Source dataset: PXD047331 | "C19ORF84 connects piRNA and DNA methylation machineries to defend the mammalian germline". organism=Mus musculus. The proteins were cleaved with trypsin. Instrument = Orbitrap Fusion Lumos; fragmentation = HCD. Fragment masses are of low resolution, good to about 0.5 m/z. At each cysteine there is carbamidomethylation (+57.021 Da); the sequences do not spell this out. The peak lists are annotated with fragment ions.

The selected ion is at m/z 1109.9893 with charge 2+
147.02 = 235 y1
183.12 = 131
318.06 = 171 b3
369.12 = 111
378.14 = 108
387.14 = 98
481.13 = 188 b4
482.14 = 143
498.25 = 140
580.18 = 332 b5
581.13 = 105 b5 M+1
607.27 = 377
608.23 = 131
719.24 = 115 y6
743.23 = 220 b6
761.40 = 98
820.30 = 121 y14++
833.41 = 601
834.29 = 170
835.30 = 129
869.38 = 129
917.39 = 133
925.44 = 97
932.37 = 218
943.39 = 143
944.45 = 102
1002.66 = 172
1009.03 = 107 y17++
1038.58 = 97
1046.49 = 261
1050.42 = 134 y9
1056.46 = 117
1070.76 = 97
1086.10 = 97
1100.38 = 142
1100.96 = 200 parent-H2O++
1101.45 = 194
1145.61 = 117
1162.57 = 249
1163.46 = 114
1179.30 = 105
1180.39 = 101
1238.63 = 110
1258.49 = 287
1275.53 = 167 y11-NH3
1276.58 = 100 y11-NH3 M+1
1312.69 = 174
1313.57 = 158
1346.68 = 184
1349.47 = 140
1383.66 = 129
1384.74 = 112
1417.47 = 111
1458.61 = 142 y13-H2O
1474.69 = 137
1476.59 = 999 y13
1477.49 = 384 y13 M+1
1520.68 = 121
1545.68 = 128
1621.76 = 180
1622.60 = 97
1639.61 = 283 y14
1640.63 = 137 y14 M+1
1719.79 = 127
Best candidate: DSDYVYPSLESDEDNPVFK, 98%
Modifications: none
Elemental formula: C98H139N21O38
Monoisotopic mass: 2217.9590 Da
Precursor mass error: +2.3 ppm
Matched intensity: 37%
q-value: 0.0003
Protein's organism: Mus musculus
Measured neutral mass: 2217.964 Da